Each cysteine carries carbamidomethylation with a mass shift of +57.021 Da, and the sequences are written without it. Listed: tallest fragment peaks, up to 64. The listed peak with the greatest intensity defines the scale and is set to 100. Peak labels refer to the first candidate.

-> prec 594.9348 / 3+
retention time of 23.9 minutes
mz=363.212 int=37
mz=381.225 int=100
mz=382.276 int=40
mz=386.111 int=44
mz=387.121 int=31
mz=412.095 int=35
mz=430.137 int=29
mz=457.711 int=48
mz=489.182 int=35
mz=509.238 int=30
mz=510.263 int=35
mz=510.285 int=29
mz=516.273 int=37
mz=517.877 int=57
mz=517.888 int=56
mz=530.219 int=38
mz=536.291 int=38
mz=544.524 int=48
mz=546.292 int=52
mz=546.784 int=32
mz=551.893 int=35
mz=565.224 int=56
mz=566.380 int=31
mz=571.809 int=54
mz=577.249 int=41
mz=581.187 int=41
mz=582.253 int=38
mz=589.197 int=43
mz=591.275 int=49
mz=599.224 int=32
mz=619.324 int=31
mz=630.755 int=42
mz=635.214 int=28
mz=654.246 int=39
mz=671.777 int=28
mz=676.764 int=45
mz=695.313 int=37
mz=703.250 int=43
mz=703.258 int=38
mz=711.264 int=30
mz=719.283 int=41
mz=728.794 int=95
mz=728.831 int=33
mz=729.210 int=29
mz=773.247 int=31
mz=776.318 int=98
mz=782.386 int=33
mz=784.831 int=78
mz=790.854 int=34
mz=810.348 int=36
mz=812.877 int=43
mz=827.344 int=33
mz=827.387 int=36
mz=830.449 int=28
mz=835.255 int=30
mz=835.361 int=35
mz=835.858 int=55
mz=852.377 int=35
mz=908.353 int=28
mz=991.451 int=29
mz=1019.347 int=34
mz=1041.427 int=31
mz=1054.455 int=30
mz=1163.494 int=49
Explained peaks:
- 381.225: y3+
- 510.263: y4+
- 852.377: y6+
- 784.831: y12++
- 835.361: y13++
- 363.212: y3-H2O+
- 1163.494: y9-H2O+
- 582.253: y9-H2O++
- 719.283: y11-H2O++
- 776.318: y12-NH3++
- 827.387: b7-NH3+
- 430.137: internal SY[+79.9663]V
- 835.858: y13++ iso1
Peptide call: LTLNCQNSY[+79.9663]VEPHK (good, 85%)
Mass error: +1.0 ppm; Explained intensity: 25%; Bonds covered: 5 of 13; Protein match: Maspardin (SPG21, Q9NZD8); Position in protein: 200-213; Organism: Homo sapiens; Order taken from the database: L3-S8, Y9-V10, P12-K14

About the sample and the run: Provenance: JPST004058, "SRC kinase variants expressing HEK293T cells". The sample is from Homo sapiens. Conditions of this sample: strain: HEK293T; material: cell lysate; extract: TiO2 phosphopeptide enrichment. Peptides were produced with trypsin as the protease.